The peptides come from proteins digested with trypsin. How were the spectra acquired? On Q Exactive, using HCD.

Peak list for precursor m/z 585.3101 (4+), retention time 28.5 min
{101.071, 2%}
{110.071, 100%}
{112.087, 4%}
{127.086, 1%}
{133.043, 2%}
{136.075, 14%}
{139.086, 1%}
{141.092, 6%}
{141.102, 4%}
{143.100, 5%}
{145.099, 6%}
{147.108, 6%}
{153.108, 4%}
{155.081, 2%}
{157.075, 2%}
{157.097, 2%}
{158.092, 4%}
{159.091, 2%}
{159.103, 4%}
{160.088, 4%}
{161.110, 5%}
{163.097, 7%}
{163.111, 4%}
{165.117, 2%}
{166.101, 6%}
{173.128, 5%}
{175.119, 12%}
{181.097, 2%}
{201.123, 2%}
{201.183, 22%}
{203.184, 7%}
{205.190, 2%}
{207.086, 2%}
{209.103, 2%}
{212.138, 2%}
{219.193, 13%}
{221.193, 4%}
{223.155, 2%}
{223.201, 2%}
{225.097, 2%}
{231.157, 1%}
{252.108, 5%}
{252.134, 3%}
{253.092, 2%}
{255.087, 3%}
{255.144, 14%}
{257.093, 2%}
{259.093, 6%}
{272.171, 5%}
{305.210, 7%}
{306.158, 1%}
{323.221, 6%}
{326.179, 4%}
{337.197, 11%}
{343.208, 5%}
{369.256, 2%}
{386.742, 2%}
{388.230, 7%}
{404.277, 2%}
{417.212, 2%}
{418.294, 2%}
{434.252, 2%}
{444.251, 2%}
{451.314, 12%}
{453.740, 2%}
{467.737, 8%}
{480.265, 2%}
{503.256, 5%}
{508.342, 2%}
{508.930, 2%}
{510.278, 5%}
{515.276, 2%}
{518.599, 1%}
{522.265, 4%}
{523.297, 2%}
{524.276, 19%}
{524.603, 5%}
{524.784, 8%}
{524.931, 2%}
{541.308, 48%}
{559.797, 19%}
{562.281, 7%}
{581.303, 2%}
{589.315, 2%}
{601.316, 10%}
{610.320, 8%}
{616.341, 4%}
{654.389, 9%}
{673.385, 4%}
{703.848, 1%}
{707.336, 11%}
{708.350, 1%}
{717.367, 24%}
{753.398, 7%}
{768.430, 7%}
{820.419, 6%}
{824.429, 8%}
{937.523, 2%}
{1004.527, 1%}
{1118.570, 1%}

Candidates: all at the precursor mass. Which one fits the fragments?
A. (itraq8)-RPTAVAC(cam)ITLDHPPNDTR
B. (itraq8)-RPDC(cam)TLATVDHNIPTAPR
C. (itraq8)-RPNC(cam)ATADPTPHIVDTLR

B

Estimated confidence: 99%
Assigned peaks:
ion	m/z
y1+	175.119
y2+	272.171
y3+	343.208
y4+	444.251
y5+	541.308
y6+	654.389
y7+	768.430
y14++	753.398
b1++	231.157
b3+	673.385
b3++	337.197
b4++	417.212
b5++	467.737
b6++	524.276
b7+	1118.570
b7++	559.797
b8++	610.320
b10++	717.367
b12+++	562.281
y1-NH3+	158.092
y2-NH3+	255.144
y3-NH3+	326.179
y5-H2O+	523.297
b6-H2O++	515.276
b8-H2O++	601.316
b10-H2O++	708.350
int TV-CO	173.128
int TV	201.123
int DH-CO	225.097
int HN	252.108
int DH	253.092
immonium H	110.071
immonium R-NH3	112.087
immonium C(cam)	133.043
cleaved tag	305.210